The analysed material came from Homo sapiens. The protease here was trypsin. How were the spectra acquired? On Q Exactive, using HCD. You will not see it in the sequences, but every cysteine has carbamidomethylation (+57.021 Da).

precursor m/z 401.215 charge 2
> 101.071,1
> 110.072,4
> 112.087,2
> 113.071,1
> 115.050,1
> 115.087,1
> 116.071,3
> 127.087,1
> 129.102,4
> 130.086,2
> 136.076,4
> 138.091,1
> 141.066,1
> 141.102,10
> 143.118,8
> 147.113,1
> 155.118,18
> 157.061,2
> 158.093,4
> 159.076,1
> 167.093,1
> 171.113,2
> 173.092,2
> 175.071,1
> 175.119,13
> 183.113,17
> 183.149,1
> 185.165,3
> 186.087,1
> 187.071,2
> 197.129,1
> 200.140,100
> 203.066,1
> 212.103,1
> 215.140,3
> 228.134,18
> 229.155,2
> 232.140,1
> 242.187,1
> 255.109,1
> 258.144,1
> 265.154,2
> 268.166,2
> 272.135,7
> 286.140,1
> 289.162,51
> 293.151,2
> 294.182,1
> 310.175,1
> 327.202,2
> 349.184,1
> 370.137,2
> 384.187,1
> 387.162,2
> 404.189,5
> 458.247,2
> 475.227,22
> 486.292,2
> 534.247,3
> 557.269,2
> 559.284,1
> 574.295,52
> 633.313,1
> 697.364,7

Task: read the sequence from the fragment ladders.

The precursor, m/z 401.215 with charge state 2+, has neutral mass 800.415 Da.

Here is the y series, read from the C-terminus and starting from water plus a proton (19.018):
y1 175.119: +156.101 = R
y2 289.162: +114.043 = N
y3 404.189: +115.027 = D
y4 475.227: +71.038 = A
y5 574.295: +99.068 = V
Step from the final y ion to the whole peptide (MH+): 227.13 = tentatively A + R, or L/I + N, or Q + V, order unknown

Take a proton (1.007) as the start and read the b series from the N-terminus:
b2 228.134: +227.127 = tentatively A + R, or L/I + N, or Q + V, order unknown
b3 327.202: +99.068 = V

Reading, N- to C-terminus: [227.127 Da]VADNR (unresolved stretches are given as masses).

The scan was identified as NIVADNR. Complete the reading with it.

227.127 = NI (calculated 227.127)
Its calculated mass is 800.414 Da, and the precursor gives 800.415.

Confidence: strong
Identified fragments:
a2 200.140
y5 574.295
y2 289.162
y4 475.227
b2 228.134
y1 175.119
int. VA-CO 143.118
y2-NH3 272.135
y3 404.189
y1-NH3 158.093
b3 327.202
imm. R-NH3 112.087
y5-NH3 557.269
int. AD 187.071
y3-NH3 387.162
int. VA 171.113
int. AD-CO 159.076
int. VAD 286.140
b3-NH3 310.175